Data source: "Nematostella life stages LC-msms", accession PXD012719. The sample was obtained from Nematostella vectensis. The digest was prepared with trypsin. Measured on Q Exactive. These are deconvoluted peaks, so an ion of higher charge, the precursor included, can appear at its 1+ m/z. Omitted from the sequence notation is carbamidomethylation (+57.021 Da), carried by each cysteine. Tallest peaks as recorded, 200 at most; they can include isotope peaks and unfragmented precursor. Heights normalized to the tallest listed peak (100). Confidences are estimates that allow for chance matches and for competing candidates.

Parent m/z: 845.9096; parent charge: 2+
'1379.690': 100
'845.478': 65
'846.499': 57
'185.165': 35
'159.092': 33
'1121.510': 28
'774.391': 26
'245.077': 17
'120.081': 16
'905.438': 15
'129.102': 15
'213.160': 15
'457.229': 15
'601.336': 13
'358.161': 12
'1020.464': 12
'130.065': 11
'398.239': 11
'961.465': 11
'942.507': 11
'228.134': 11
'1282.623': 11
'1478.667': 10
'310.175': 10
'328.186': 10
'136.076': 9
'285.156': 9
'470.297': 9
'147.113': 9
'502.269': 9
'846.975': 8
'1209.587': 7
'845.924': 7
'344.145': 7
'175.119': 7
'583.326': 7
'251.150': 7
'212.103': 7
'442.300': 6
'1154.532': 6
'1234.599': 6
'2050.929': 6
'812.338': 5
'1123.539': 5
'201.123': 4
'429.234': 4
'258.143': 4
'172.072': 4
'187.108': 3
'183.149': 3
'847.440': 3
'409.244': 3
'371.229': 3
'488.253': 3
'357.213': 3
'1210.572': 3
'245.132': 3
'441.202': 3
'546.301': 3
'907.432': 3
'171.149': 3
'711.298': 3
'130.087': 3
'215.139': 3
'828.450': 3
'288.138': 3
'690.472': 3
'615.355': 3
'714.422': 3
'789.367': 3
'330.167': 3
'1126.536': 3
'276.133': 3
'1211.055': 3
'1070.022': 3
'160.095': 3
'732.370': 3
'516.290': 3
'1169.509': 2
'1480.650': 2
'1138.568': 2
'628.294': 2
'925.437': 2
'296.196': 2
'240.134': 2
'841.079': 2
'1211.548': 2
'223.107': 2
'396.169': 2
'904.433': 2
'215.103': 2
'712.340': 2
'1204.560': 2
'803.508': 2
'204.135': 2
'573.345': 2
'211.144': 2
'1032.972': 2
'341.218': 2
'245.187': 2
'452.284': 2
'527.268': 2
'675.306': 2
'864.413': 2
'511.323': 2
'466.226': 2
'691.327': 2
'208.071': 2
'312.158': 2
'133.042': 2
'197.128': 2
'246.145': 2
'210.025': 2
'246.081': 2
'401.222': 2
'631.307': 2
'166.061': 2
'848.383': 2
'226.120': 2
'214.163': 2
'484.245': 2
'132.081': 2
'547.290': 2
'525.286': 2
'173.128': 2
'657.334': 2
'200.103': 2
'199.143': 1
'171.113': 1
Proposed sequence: IVDELTDMPMHVYK
Confidence: 99%
Runners-up: none in contention
Calculated mass: 1689.8106 Da
Mass error: -3.5 ppm
Intensity explained: 29%
Precursor neutral mass: 1689.805 Da
Explained peaks: 129.102 [y1-H2O] | 130.087 [y1-NH3] | 136.076 [imm(Y)] | 147.113 [y1] | 185.165 [a2] | 213.160 [b2] | 214.163 [b2 M+1] | 310.175 [y2] | 312.158 [int(LTD-H2O)] | 328.186 [b3] | 330.167 [int(LTD)] | 344.145 [int(VDE)] | 358.161 [int(DEL)] | 409.244 [y3] | 429.234 [a4] | 457.229 [b4] | 546.301 [y4] | 628.294 [int(PMHVY)] | 691.327 [b12^2] | 774.391 [y6] | 789.367 [y13^2] | 905.438 [y7] | 1020.464 [y8] | 1121.510 [y9] | 1234.599 [y10] | 1478.667 [y12]